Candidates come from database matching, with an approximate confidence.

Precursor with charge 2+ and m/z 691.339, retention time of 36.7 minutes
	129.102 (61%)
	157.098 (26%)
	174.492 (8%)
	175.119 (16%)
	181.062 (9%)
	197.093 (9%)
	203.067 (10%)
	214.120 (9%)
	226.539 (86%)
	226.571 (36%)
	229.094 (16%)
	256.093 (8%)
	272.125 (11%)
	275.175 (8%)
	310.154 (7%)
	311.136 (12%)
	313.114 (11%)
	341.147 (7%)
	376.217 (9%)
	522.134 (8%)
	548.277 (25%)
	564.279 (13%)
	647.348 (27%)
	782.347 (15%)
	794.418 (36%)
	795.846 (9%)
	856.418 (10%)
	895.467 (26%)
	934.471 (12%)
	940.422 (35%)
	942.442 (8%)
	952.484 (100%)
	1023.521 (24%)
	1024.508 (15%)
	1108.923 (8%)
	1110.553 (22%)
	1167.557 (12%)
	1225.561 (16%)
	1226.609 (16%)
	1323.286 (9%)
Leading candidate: GVDSAGTFVNASTR
How sure: 99%
Modified residues: none
Chemical formula: C57H92N18O22
Calculated mass: 1380.6634 Da
Observed mass: 1380.663 Da
Order taken from the database: G1-V2, N10-T13
Peak assignments: 175.119 = y1, 548.277 = y5, 647.348 = y6, 794.418 = y7, 895.467 = y8, 952.484 = y9, 1023.521 = y10, 1110.553 = y11, 157.098 = b2, 272.125 = b3, 934.471 = y9-H2O, 341.147 = b4-H2O, 129.102 = a2, 203.067 = int. DS
Probably mixed in: VNGGLGTSMGMTGAK (2+), giving 214.120 = b2, 376.217 = y4, 564.279 = y6, 940.422 = y10, 1167.557 = y13

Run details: The sample was obtained from Fomitopsis pinicola. Proteins run briefly into SDS-PAGE, excised as a single band, trypsin digested; peptides analysed by LC-MS/MS on an Orbitrap (Q-Exactive HF / Exploris 480). Protein digestion was performed with trypsin. The data come from Orbitrap Exploris 480.